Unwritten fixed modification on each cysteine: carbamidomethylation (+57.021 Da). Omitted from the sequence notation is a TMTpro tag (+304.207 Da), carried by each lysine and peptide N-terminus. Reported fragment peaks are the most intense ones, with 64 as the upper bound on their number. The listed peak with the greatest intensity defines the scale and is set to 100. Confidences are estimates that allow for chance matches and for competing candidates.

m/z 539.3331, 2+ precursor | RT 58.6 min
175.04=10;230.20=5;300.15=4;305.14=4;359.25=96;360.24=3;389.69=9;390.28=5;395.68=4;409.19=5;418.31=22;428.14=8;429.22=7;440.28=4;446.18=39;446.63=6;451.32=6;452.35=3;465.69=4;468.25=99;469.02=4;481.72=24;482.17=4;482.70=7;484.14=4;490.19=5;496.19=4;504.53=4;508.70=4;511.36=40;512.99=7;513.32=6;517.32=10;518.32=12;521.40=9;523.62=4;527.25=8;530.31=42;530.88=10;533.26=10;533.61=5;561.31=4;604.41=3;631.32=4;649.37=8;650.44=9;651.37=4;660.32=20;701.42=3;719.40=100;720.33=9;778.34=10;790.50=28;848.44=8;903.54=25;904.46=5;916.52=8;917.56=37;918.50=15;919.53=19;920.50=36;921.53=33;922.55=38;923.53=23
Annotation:
- y1, 175.04
- y3, 359.25
- y5, 561.31
- y6, 660.32
- b1, 418.31
- b2, 517.32
- b3, 604.41
- b4, 719.40
- b5, 790.50
- b6, 903.54
- b4-H2O, 701.42
- a1, 390.28
- precursor-H2O 2+, 530.31
- y3 13C, 360.24
- b4 13C, 720.33
- b6 13C, 904.46
Sequence: IVSDAIR (50%); or LVSDALR (50%)
I/L variants: identical fragment masses.
Precursor neutral mass: 1076.652 Da

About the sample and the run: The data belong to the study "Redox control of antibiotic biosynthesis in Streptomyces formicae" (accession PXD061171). The origin of the sample is Streptomyces formicae. Recorded for this sample: material: whole-cell biomass; medium: SFM agar; time: 5 days growth. Proteins were cut into peptides with trypsin. Acquired on Orbitrap Eclipse with CID. Low-resolution MS/MS; allow 0.5 m/z on fragment masses.